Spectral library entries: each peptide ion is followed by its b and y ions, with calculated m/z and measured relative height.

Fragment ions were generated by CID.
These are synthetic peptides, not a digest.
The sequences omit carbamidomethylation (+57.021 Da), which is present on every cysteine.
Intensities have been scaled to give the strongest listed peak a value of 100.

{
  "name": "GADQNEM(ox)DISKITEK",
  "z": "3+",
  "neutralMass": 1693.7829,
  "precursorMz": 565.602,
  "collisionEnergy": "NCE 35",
  "MZ": [244.093,276.155,353.211,372.151,377.203,467.266,486.194,490.287,540.784,603.259,605.305,615.237,618.382,659.801,662.327,705.414,710.325,726.356,762.272,774.846,783.869,818.498,819.388,877.299,933.525],
  "intensity": [6,3,3,6,9,19,5,11,18,3,3,1,2,5,24,2,8,36,2,26,100,1,13,1,4],
  "assignment": ["b3","y2","y6^2","b4","y3","y8^2","b5","y4","y9^2","b11^2","y10^2","b6","y5","b12^2","y11^2","y6","b13^2","y12^2","b7","b14^2","y13^2","y7","y14^2","b8","y8"]
}

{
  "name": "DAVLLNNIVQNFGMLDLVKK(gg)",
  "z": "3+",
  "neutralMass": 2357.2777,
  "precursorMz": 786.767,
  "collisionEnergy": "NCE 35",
  "MZ": [261.156,286.140,389.251,399.224,480.781,488.319,509.292,512.308,582.826,601.403,626.351,639.847,703.877,716.430,740.394,753.411,809.953,829.514,853.478,866.974,952.546,960.555,1017.576,1037.080,1049.572,1080.605,1086.614,1122.133,1164.645,1194.648,1278.688,1341.716,1398.738,1406.746],
  "intensity": [23,100,63,100,3,33,10,70,7,33,20,43,50,77,10,70,23,33,30,63,17,10,27,17,7,17,87,3,7,7,7,3,3,7],
  "assignment": ["y1","b3","y2","b4","y7^2","y3","y8^2","b5","y9^2","y4","b6","y10^2","y11^2","y5","b7","y12^2","y13^2","y6","b8","y14^2","b9","y7","y8","y17^2","b19^2","b10","y18^2","y19^2","y9","b11","y10","b12","b13","y11"]
}

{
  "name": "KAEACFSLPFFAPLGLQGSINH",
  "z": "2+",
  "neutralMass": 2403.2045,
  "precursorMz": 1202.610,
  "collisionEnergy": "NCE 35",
  "MZ": [470.236,527.257,560.250,655.316,707.318,749.396,768.400,794.350,825.421,907.434,938.505,939.485,1004.487,1035.558,1038.522,1106.595,1138.562,1151.555,1253.664,1298.624,1369.661,1400.732,1497.785,1579.798,1610.869,1636.819,1697.901,1749.903,1844.969,1877.962],
  "intensity": [1,5,2,2,8,1,3,6,10,65,3,1,3,71,1,31,1,10,11,22,47,4,100,7,8,2,7,5,3,5],
  "assignment": ["y4","y5","b5","y6","b6","y14^2","y7","b7","y8","b8","y9","b17^2","b9","y10","y19^2","y11","y21^2","b10","y12","b11","b12","y13","y14","b14","y15","b15","y16","b16","y17","b17"]
}

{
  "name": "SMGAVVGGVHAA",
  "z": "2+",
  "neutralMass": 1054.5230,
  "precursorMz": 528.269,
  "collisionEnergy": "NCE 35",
  "MZ": [219.080,276.101,298.151,347.138,355.203,397.219,419.233,446.207,448.226,454.241,483.745,484.753,511.262,545.275,602.297,610.331,659.318,709.399,758.387,780.436,837.458,895.445],
  "intensity": [1,6,17,15,2,4,5,55,9,22,39,24,82,39,17,100,3,23,19,18,5,5],
  "assignment": ["b2","b3","y3","b4","y8^2","y4","y10^2","b5","b10^2","y5","b11^2","y11^2","y6","b6","b7","y7","b8","y8","b9","y9","y10","b10"]
}

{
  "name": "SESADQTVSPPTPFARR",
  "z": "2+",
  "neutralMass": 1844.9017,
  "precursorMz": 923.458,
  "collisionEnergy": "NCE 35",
  "MZ": [471.269,490.178,514.785,564.320,614.844,646.378,678.873,719.284,736.386,771.905,815.421,844.479,879.942,905.385,941.532,1028.564,1127.632,1671.797],
  "intensity": [5,2,2,2,3,3,100,1,5,3,50,1,1,11,6,3,1,5],
  "assignment": ["y8^2","b5","y9^2","y10^2","y11^2","y5","y12^2","b7","y13^2","y14^2","y15^2","y7","y16^2","b9","y8","y9","y10","b16"]
}

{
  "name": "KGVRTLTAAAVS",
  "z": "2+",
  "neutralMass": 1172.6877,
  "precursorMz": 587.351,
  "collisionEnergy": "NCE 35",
  "MZ": [414.259,441.293,449.777,485.296,534.830,542.341,655.425,827.510,898.547,969.584,1045.600],
  "intensity": [2,2,8,47,100,2,2,2,3,6,2],
  "assignment": ["b8^2","b4","b9^2","b10^2","b11^2","b5","b6","b8","b9","b10","y11"]
}

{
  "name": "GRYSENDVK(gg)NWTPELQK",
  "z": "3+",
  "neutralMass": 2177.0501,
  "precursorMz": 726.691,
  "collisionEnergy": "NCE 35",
  "MZ": [275.171,297.138,358.203,377.193,388.255,411.672,451.243,461.207,464.225,508.264,517.298,582.276,593.268,614.351,629.333,639.297,678.867,707.311,715.398,782.861,793.402,822.338,831.387,857.923,895.908,901.478,921.406,952.450,982.971,1015.521,1016.480,1061.022,1163.544,1257.659,1277.587],
  "intensity": [2,1,2,1,10,2,1,2,6,3,3,24,10,100,22,20,28,15,89,37,4,43,4,2,5,45,76,17,2,49,35,2,6,6,1],
  "assignment": ["y2","b5^2","y6^2","b3","y3","b7^2","y7^2","b8^2","b4","y8^2","y4","b9^2","b5","y5","y9^2","b10^2","y10^2","b6","y6","b12^2","y12^2","b7","b13^2","y13^2","b14^2","y7","b8","b15^2","y15^2","y8","b16^2","y16^2","b9","y9","b10"]
}

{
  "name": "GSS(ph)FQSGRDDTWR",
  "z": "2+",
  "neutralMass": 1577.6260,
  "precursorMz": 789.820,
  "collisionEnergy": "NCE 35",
  "MZ": [361.198,424.704,444.174,453.215,459.128,462.246,496.731,501.687,559.201,560.760,577.273,587.186,634.294,674.218,692.300,702.764,717.794,761.310,848.401,887.341,905.422,992.454,1002.368,1117.395,1120.513,1218.442,1404.522],
  "intensity": [6,1,5,7,1,94,10,3,6,30,54,3,93,8,24,3,100,9,3,10,23,14,26,33,3,3,5],
  "assignment": ["y2","y6^2","b8^2","y7^2","b4","y3","y8^2","b9^2","b10^2","y9^2","y4","b5","y10^2","b6","y5","b12^2","y11^2","y12^2","y6","b8","y7","y8","b9","b10","y9","b11","b12"]
}

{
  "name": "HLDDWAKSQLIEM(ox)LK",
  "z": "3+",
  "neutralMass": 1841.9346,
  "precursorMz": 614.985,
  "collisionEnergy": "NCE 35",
  "MZ": [251.150,260.197,366.177,407.232,433.711,477.227,481.204,489.270,536.275,541.257,553.318,588.836,597.799,649.359,654.341,667.283,681.876,718.862,738.321,739.390,762.443,792.380,796.903,848.922,853.445,866.416,890.502,977.534,1105.629],
  "intensity": [25,4,5,7,4,7,34,7,20,9,18,18,23,43,9,14,46,5,64,45,32,7,100,5,52,23,11,36,4],
  "assignment": ["b2","y2","b3","y3","b7^2","b8^2","b4","y8^2","y4","b9^2","y9^2","y10^2","b10^2","y5","b11^2","b5","y11^2","b12^2","b6","y12^2","y6","b13^2","y13^2","b14^2","y14^2","b7","y7","y8","y9"]
}